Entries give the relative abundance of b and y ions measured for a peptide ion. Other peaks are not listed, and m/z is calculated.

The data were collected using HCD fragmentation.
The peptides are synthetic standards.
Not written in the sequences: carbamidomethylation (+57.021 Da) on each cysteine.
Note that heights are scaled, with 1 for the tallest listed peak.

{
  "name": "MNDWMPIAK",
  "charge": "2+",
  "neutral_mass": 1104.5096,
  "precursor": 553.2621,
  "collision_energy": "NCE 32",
  "ions": [[147.113,0.36,"y1"],[218.150,0.26,"y2"],[246.091,0.21,"b2"],[361.118,0.14,"b3"],[428.287,1.00,"y4"],[547.197,0.07,"b4"],[559.327,0.41,"y5"],[745.407,0.32,"y6"],[860.433,0.41,"y7"],[974.476,0.32,"y8"]]
}

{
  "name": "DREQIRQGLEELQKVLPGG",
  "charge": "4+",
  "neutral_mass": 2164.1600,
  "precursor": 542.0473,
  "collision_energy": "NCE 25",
  "ions": [[230.114,0.48,"y3"],[343.198,0.03,"y4"],[349.713,0.02,"y7++"],[406.255,0.03,"y8++"],[409.214,0.01,"b10+++"],[452.229,0.02,"b11+++"],[492.254,0.02,"b8++"],[548.797,0.10,"b9++"],[570.361,0.06,"y6"],[575.308,0.02,"b14+++"],[608.331,0.21,"b15+++"],[613.318,0.19,"b10++"],[646.025,1.00,"b16+++"],[677.839,0.44,"b11++"],[697.383,0.17,"b18+++"],[698.420,0.13,"y7"],[734.381,0.11,"b12++"],[798.422,0.14,"b6"],[811.504,0.02,"y8"],[862.458,0.04,"b14++"]]
}

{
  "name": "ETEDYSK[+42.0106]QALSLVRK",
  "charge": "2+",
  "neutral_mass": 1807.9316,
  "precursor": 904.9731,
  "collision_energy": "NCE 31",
  "ions": [[231.098,0.11,"b2"],[303.214,0.17,"y2"],[402.282,0.15,"y3"],[475.167,0.18,"b4"],[515.366,0.19,"y4"],[586.362,0.33,"y10++"],[602.398,0.89,"y5"],[667.893,0.47,"y11++"],[715.482,0.44,"y6"],[725.407,0.26,"y12++"],[786.520,0.95,"y7"],[789.928,0.35,"y13++"],[840.452,0.19,"y14++"],[914.578,0.97,"y8"],[1084.684,0.59,"y9"],[1171.716,1.00,"y10"],[1334.779,0.28,"y11"],[1449.806,0.33,"y12"]]
}

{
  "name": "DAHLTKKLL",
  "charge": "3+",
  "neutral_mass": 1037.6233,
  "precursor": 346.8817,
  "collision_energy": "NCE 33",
  "ions": [[132.102,1.00,"y1"],[187.071,0.13,"b2"],[187.144,0.07,"y3++"],[219.111,0.03,"b4++"],[245.186,0.40,"y2"],[301.715,0.15,"y5++"],[324.130,0.94,"b3"],[358.257,0.25,"y6++"],[373.281,0.69,"y3"],[397.730,0.14,"b7++"],[426.787,0.75,"y7++"],[437.214,0.20,"b4"],[454.272,0.16,"b8++"],[462.305,0.25,"y8++"],[501.376,0.26,"y4"],[538.262,0.08,"b5"],[602.424,0.38,"y5"],[715.508,0.19,"y6"]]
}

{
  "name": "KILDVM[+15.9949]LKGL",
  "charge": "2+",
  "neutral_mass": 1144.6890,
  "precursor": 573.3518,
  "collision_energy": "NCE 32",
  "ions": [[132.102,0.08,"y1"],[189.123,0.21,"y2"],[242.186,0.58,"b2"],[317.218,0.67,"y3"],[355.270,0.17,"b3"],[358.704,0.04,"b6++"],[430.302,0.25,"y4"],[470.297,0.25,"b4"],[479.294,0.08,"b8++"],[507.804,0.17,"b9++"],[569.366,0.29,"b5"],[577.338,0.25,"y5"],[676.406,0.33,"y6"],[716.401,0.42,"b6"],[791.433,0.38,"y7"],[829.485,0.50,"b7"],[904.517,1.00,"y8"],[957.580,0.08,"b8"],[1017.601,0.33,"y9"]]
}

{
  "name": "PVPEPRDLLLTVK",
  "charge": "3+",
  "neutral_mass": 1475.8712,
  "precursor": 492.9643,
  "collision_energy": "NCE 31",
  "ions": [[147.113,0.11,"y1"],[197.128,0.16,"b2"],[246.181,0.08,"y2"],[347.229,0.05,"y3"],[460.313,0.02,"y4"],[509.290,0.11,"b9++"],[527.835,0.32,"y9++"],[592.356,0.02,"y10++"],[640.882,1.00,"y11++"],[686.481,0.01,"y6"],[690.417,0.06,"y12++"],[1017.573,0.06,"b9"],[1054.662,0.02,"y9"]]
}

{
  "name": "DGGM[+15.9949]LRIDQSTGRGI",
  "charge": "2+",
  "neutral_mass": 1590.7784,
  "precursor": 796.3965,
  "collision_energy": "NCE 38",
  "ions": [[132.102,0.04,"y1"],[173.056,0.06,"b2"],[189.123,0.10,"y2"],[230.077,0.27,"b3"],[345.224,0.02,"y3"],[377.113,0.08,"b4"],[402.246,0.12,"y4"],[503.294,0.08,"y5"],[551.802,0.08,"y10++"],[590.326,0.16,"y6"],[608.344,0.24,"y11++"],[646.298,0.02,"b6"],[702.338,0.06,"b13++"],[718.384,1.00,"y7"],[730.849,0.04,"b14++"],[738.883,0.22,"y14++"],[759.382,0.06,"b7"],[833.411,0.45,"y8"],[874.409,0.12,"b8"],[946.495,0.37,"y9"],[1002.467,0.04,"b9"]]
}

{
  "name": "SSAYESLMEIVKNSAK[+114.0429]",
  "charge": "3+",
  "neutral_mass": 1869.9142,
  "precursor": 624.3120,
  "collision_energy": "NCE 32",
  "ions": [[131.081,0.05,"y1++"],[175.071,0.47,"b2"],[246.108,0.24,"b3"],[261.156,1.00,"y1"],[332.193,0.28,"y2"],[419.225,0.14,"y3"],[533.268,0.15,"y4"],[567.303,0.09,"y9++"],[623.845,0.16,"y10++"],[661.363,0.65,"y5"],[667.361,0.08,"y11++"],[731.882,0.11,"y12++"],[760.431,0.73,"y6"],[813.414,0.13,"y13++"],[873.515,0.44,"y7"],[1002.558,0.70,"y8"],[1133.598,0.44,"y9"],[1333.714,0.08,"y11"]]
}